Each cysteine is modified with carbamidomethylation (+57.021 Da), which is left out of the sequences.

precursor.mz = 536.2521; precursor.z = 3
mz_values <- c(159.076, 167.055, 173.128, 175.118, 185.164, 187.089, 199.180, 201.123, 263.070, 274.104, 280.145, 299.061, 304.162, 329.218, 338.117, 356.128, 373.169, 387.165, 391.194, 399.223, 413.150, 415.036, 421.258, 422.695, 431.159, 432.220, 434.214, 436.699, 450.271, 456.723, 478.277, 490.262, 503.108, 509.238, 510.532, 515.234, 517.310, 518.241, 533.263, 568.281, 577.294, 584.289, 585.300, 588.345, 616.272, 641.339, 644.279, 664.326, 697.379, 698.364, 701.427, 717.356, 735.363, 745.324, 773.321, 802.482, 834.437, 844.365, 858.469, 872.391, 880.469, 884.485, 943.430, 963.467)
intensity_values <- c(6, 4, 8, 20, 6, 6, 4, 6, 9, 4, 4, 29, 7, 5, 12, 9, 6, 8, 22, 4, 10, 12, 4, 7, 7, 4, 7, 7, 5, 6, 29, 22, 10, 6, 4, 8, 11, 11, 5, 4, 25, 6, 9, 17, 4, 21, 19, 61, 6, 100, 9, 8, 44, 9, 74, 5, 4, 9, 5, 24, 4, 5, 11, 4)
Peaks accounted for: 159.076 -> int. AS, 175.118 -> y1, 280.145 -> y5-H2O++, 304.162 -> y2, 387.165 -> b6++, 391.194 -> y3, 431.159 -> int. DWE, 436.699 -> b7++, 490.262 -> y4, 515.234 -> b4, 577.294 -> y5, 644.279 -> b5, 664.326 -> y6, 717.356 -> y7-H2O, 735.363 -> y7, 745.324 -> a6, 773.321 -> b6, 834.437 -> y8, 872.391 -> b7, 943.430 -> b8, 963.467 -> y9
Rank 1: GRDWEEVASSVSER (confident, 99%)
PTMs: none; Chemical formula: C66H103N21O26; Calculated monoisotopic mass: 1605.7383 Da; Matched intensity: 47%; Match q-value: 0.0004; Stretches of unproven order: G1-W4

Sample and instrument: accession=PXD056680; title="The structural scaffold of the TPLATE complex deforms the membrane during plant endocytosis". The sample is from Arabidopsis thaliana. Digested with trypsin.